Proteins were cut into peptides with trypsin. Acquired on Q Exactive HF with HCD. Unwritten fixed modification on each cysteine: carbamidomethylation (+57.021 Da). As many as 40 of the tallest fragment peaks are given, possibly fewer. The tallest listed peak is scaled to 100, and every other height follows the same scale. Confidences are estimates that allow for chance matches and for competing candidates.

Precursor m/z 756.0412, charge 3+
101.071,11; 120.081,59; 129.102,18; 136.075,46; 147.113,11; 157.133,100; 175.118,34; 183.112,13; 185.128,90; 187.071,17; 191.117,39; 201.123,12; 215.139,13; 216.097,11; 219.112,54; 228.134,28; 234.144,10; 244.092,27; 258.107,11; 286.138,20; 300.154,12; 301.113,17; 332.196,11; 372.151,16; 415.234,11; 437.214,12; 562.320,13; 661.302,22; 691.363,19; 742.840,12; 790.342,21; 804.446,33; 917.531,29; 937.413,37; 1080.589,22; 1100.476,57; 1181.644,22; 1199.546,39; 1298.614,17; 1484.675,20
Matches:
  ALLNEGALGEVVYFESHFDR 0.99
Modifications: none; Molecular formula: C103H152N26O32; Monoisotopic mass: 2265.1066 Da; Share of listed intensity explained: 73%; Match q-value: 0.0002; Order not shown by the fragments: A1-L2, L3-L8, G9-E10, S16-H17, F18-D19
Marked peaks: 175.118: y1+ | 437.214: y3+ | 219.112: y3++ | 661.302: y5+ | 790.342: y6+ | 937.413: y7+ | 1100.476: y8+ | 1199.546: y9+ | 1298.614: y10+ | 1484.675: y12+ | 742.840: y12++ | 185.128: b2+ | 157.133: a2+ | 187.071: internal EG | 216.097: internal NE-CO | 228.134: internal LN | 244.092: internal NE | 258.107: internal EGA | 286.138: internal GEV | 300.154: internal LGE | 301.113: internal NEG | 372.151: internal NEGA | 120.081: imm(F) | 136.075: imm(Y)